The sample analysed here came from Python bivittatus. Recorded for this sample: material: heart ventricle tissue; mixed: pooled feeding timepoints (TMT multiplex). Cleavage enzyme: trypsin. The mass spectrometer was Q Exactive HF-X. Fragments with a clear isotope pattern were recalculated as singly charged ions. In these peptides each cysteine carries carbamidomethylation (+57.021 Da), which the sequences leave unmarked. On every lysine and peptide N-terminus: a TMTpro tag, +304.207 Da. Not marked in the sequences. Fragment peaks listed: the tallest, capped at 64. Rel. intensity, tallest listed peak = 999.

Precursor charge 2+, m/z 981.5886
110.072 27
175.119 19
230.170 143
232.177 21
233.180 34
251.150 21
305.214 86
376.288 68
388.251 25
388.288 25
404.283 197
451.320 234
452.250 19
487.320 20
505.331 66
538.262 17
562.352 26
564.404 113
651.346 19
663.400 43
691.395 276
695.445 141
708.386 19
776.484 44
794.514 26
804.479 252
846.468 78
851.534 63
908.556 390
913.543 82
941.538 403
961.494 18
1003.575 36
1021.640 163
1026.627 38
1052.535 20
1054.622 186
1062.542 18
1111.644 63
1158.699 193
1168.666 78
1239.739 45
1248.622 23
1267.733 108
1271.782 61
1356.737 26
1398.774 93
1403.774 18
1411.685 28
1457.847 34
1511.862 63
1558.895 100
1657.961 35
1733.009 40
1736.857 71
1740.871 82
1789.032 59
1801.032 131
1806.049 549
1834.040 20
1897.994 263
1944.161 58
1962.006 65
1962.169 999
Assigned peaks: 451.320 is y1 | 564.404 is y2 | 695.445 is y3 | 794.514 is y4 | 851.534 is y5 | 908.556 is y6 | 1021.640 is y7 | 1158.699 is y8 | 1271.782 is y9 | 1457.847 is y11 | 1558.895 is y12 | 404.283 is b1 | 505.331 is b2 | 562.352 is b3 | 691.395 is b4 | 804.479 is b5 | 941.538 is b6 | 1054.622 is b7 | 1111.644 is b8 | 1168.666 is b9 | 1267.733 is b10 | 1398.774 is b11 | 1511.862 is b12 | 487.320 is b2-H2O | 376.288 is a1 | 663.400 is a4 | 776.484 is a5 | 913.543 is a6 | 1026.627 is a7 | 1239.739 is a10 | 1962.169 is precursor | 251.150 is internal IH | 110.072 is H immonium | 305.214 is intact tag
Leading candidate: VTGEIHIGGVMLK
Match confidence: 99%
PTMs: only the fixed ones | Calculated mass: 1961.1629 Da | Precursor mass error: -0.1 ppm | Cleavages seen: 12 of 12 | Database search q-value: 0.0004 | Protein's organism: Python bivittatus | Order taken from the database: none